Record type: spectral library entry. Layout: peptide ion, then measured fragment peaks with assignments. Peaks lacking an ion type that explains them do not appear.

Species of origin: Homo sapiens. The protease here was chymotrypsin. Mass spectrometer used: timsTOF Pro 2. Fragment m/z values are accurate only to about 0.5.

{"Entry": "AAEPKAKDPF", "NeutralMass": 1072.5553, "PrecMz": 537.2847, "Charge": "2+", "peaks": [[263.17, 28, "y(2)"], [272.16, 10, "b(3)"], [353.23, 9, "y(6)²⁺"], [369.27, 10, "b(4)"], [378.20, 13, "y(3)"], [401.76, 48, "y(7)²⁺"], [488.29, 9, "y(4)-H2O"], [506.29, 9, "y(4)"], [528.30, 14, "precursor-H2O²⁺"], [577.32, 32, "y(5)"], [696.42, 15, "b(7)"], [705.41, 12, "y(6)"], [784.45, 10, "y(7)-H2O"], [793.43, 25, "b(8)-H2O"], [802.46, 100, "y(7)"], [803.46, 46, "y(7)+i"], [811.44, 88, "b(8)"], [812.44, 34, "b(8)+i"], [931.49, 9, "y(8)"]]}
Confidence: 99%

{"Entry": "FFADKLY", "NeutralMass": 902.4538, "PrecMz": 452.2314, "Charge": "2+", "peaks": [[267.18, 32, "a(2)"], [295.18, 10, "b(2) or y(2)"], [405.28, 9, "y(3)-H2O"], [423.29, 17, "y(3)"], [463.27, 6, "b(4)-H2O"], [538.31, 25, "y(4)"], [609.35, 100, "y(5)"], [610.35, 32, "y(5)+i"], [722.39, 8, "b(6)"], [756.39, 48, "y(6)"], [757.41, 17, "y(6)+i"]]}
Confidence: 99%

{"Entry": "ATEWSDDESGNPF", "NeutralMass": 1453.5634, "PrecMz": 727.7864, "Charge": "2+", "peaks": [[263.17, 100, "y(2)"], [284.16, 12, "b(3)-H2O"], [302.17, 9, "b(3)"], [377.22, 13, "y(3)"], [434.23, 11, "y(4)"], [460.25, 14, "a(4)"], [488.24, 16, "b(4)"], [489.25, 7, "b(4)+i"], [547.22, 8, "a(5)"], [575.22, 6, "b(5)"], [633.25, 11, "y(6)-NH3"], [690.29, 18, "b(6)"], [718.86, 6, "precursor-H2O²⁺"], [748.27, 7, "y(7)-NH3"], [863.30, 10, "y(8)-NH3"], [916.34, 6, "b(8)-H2O"], [934.34, 12, "b(8)"], [950.34, 7, "y(9)-NH3"], [967.36, 13, "y(9)"], [1021.36, 10, "b(9)"], [1164.41, 8, "a(11)"], [1174.41, 17, "b(11)-H2O"], [1175.40, 18, "b(11)-NH3"], [1192.42, 34, "b(11)"], [1193.42, 28, "b(11)+i"]]}
Confidence: 99%

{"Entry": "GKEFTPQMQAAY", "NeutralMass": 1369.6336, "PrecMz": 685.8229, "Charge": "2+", "peaks": [[253.15, 15, "y(2)"], [297.19, 11, "b(3)-H2O"], [434.27, 11, "a(4) or y(4)-H2O"], [462.26, 28, "b(4)"], [515.27, 7, "b(9)-H2O²⁺"], [535.31, 16, "a(5)"], [545.30, 41, "b(5)-H2O"], [563.31, 100, "b(5)"], [564.31, 28, "b(5)+i"], [583.28, 16, "y(5)"], [595.31, 41, "b(11)²⁺"], [657.33, 14, "y(11)²⁺"], [788.40, 14, "b(7)"], [808.37, 69, "y(7)"], [809.38, 44, "y(7)+i"], [909.42, 14, "y(8)"], [919.43, 25, "b(8)"], [920.43, 8, "b(8)+i"], [1047.48, 27, "b(9)"], [1048.48, 10, "b(9)+i"], [1118.51, 20, "b(10)"], [1189.55, 11, "b(11)"], [1190.54, 10, "b(11)+i"]]}
Confidence: 99%